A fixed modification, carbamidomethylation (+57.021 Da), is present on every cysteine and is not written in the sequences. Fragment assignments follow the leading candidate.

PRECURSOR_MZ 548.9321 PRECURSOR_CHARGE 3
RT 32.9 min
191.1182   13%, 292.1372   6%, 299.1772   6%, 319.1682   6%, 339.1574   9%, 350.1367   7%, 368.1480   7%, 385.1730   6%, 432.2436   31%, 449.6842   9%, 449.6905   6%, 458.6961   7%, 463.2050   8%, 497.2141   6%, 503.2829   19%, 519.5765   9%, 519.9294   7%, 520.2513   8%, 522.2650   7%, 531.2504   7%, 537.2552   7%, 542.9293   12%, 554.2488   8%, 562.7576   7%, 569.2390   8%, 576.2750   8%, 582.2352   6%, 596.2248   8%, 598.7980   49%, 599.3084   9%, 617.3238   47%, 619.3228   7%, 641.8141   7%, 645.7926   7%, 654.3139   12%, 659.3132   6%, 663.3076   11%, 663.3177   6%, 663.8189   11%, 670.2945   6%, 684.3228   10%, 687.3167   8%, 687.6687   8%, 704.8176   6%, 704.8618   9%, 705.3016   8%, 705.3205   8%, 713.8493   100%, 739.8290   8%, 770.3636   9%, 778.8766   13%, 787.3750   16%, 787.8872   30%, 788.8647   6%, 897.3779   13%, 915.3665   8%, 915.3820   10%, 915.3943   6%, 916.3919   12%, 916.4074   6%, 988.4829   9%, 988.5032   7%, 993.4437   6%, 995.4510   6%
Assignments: 432.2436 -> y4+, 503.2829 -> y5+, 617.3238 -> y6+, 988.5032 -> y9+, 598.7980 -> y11++, 663.3177 -> y12++, 713.8493 -> y13++, 787.3750 -> y14++, 915.3820 -> b8+, 663.8189 -> b12++, 599.3084 -> y6-H2O+, 654.3139 -> y12-H2O++, 705.3205 -> y13-NH3++, 897.3779 -> b8-H2O+, 562.7576 -> b10-H2O++, 191.1182 -> a2+, 542.9293 -> precursor-H2O+++
Sequences that fit:
1. AFTEHAEEINALGDK: 0.99
Mods: none; Elemental formula: C71H109N19O26; Calculated monoisotopic mass: 1643.7791 Da; Error: -2.8 ppm; Bonds covered: 10 of 14; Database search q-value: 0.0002; From protein: Tetratricopeptide repeat protein (NEF87_002794, A0ABY6HSM3); Location: 223-237

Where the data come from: Source organism: Candidatus Lokiarchaeum ossiferum. The sample: material: formaldehyde-crosslinked cell lysate; treatment: anti-Lokiactin antibody pull-down; extract: immunoprecipitation, on-bead digest. Cleaved with trypsin. For these measurements the instrument was timsTOF HT.